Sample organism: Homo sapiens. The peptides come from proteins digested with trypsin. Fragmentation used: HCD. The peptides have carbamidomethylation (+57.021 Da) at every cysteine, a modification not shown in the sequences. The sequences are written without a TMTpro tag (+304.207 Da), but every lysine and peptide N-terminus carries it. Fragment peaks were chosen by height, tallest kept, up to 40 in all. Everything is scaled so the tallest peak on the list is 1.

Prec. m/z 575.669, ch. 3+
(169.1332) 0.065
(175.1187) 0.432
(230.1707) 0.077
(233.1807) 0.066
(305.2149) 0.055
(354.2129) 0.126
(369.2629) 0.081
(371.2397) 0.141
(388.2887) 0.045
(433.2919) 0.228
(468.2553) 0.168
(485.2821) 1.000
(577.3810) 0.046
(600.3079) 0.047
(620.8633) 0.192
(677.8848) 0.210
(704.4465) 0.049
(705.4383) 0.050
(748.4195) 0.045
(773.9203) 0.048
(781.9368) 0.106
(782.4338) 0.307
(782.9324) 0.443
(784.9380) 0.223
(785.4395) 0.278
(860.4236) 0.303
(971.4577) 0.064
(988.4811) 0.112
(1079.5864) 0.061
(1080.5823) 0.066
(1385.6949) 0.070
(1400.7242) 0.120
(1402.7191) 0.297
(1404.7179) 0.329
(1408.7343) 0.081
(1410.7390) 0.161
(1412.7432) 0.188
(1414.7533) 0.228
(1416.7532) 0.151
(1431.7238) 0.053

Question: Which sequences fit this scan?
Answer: KQPYDNPVR (firm, 99%)

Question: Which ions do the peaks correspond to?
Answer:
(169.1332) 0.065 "?"
(175.1187) 0.432 "y1"
(230.1707) 0.077 "?"
(233.1807) 0.066 "?"
(305.2149) 0.055 "intact tag"
(354.2129) 0.126 "y3-NH3"
(369.2629) 0.081 "b1++"
(371.2397) 0.141 "y3"
(388.2887) 0.045 "?"
(433.2919) 0.228 "b2++"
(468.2553) 0.168 "y4-NH3"
(485.2821) 1.000 "y4"
(577.3810) 0.046 "?"
(600.3079) 0.047 "y5"
(620.8633) 0.192 "b5++"
(677.8848) 0.210 "b6++"
(704.4465) 0.049 "?"
(705.4383) 0.050 "?"
(748.4195) 0.045 "?"
(773.9203) 0.048 "?"
(781.9368) 0.106 "?"
(782.4338) 0.307 "?"
(782.9324) 0.443 "?"
(784.9380) 0.223 "?"
(785.4395) 0.278 "?"
(860.4236) 0.303 "y7"
(971.4577) 0.064 "y8-NH3"
(988.4811) 0.112 "y8"
(1079.5864) 0.061 "?"
(1080.5823) 0.066 "?"
(1385.6949) 0.070 "?"
(1400.7242) 0.120 "?"
(1402.7191) 0.297 "?"
(1404.7179) 0.329 "?"
(1408.7343) 0.081 "?"
(1410.7390) 0.161 "?"
(1412.7432) 0.188 "?"
(1414.7533) 0.228 "?"
(1416.7532) 0.151 "?"
(1431.7238) 0.053 "?"

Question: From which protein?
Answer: Transmembrane 9 superfamily member 4 (TM9SF4, Q92544), residues 474 to 482.

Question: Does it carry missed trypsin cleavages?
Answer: 1, C-terminal to K1.

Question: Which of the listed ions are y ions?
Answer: y1, y3, y4, y5, y7 and y8.